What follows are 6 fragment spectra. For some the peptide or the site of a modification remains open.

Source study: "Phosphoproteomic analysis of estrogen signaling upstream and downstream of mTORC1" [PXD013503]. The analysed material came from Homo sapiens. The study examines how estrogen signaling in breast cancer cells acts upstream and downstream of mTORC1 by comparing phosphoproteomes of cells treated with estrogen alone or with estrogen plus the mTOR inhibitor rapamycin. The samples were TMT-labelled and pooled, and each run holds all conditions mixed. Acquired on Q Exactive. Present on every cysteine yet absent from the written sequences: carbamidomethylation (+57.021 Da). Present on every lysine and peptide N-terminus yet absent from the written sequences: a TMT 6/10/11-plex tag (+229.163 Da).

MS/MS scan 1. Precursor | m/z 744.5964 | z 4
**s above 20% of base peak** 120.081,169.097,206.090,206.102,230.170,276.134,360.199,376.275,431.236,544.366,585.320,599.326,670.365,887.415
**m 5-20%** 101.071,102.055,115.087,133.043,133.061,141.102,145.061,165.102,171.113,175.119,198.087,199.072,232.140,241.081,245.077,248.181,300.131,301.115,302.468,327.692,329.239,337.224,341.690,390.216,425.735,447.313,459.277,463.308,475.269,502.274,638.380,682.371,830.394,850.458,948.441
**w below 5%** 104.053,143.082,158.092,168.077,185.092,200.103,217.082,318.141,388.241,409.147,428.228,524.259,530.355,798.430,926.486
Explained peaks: no assignments
Proposed peptides: no reliable match

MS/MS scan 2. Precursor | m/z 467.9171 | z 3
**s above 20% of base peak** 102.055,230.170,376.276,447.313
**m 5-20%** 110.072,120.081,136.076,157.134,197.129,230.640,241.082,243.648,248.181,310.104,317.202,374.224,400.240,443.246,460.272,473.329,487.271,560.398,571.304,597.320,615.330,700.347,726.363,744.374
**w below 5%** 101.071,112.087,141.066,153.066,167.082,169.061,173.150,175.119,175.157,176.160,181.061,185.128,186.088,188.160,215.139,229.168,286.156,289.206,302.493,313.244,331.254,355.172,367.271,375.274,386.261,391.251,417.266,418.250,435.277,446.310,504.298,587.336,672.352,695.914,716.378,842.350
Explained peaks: 376.276 [y1], 447.313 [y2], 560.398 [y3], 317.202 [b1], 418.250 [b2], 842.350 [b5], 400.240 [b2-H2O], 487.271 [b3-H3PO4], 615.330 [b4-H3PO4], 744.374 [b5-H3PO4], 289.206 [a1], 157.134 [LA-CO internal], 185.128 [LA internal], 101.071 [Q immonium], 102.055 [E immonium], 230.170 [whole tag]
Proposed peptides:
  STS(+79.97)QELAK (confidence 95%)
  ST(+79.97)SQELAK (confidence 5%)
The doubt is over which residue is modified.

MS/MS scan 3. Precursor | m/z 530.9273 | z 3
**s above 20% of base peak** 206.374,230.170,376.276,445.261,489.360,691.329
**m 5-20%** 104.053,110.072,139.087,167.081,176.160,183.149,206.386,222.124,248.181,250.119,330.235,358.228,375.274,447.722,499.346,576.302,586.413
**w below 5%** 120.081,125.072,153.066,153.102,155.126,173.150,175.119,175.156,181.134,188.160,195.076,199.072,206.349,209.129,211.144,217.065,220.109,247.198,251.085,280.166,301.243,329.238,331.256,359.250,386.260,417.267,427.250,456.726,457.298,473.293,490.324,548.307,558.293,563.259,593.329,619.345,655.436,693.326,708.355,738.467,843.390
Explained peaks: no assignments
Proposed peptides: no reliable match

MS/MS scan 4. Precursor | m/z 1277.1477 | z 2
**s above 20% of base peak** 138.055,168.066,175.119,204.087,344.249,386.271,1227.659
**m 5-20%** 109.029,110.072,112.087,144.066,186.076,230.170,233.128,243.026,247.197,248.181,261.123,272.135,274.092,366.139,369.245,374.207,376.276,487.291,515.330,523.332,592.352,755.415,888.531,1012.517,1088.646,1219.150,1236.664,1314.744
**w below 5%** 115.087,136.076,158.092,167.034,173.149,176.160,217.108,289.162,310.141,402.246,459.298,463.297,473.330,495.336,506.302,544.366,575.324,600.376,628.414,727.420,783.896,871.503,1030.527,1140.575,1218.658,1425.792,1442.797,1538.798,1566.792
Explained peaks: no assignments
Proposed peptides: no confident match

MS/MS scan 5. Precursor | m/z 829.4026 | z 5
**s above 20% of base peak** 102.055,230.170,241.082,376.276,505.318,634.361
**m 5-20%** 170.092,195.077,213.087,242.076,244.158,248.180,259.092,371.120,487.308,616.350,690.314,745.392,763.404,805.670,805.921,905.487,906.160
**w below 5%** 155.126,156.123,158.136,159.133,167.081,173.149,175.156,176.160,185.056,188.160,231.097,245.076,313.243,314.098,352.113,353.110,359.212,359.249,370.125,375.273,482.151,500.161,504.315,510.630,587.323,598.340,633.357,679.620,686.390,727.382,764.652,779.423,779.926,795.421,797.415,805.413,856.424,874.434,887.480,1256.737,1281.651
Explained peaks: no assignments
Proposed peptides: unknown

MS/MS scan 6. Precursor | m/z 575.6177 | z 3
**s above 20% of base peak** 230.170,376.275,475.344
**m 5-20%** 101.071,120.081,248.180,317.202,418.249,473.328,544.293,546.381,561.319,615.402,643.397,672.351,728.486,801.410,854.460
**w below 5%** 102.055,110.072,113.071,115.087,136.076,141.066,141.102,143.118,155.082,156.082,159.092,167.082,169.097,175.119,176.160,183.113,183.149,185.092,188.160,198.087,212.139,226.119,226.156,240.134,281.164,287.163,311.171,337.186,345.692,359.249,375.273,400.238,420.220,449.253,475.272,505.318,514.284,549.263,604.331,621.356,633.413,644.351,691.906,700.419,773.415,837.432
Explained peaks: 376.275 [y1], 475.344 [y2], 546.381 [y3], 317.202 [b1], 418.249 [b2], 604.331 [b3], 359.249 [y1-NH3], 615.402 [y4-H3PO4], 728.486 [y5-H3PO4], 400.238 [b2-H2O], 801.410 [b5-H3PO4], 101.071 [Q immonium], 159.092 [W immonium], 230.170 [whole tag]
Proposed peptides:
  STWS(+79.97)QLS(+79.97)AVK (confidence 99%)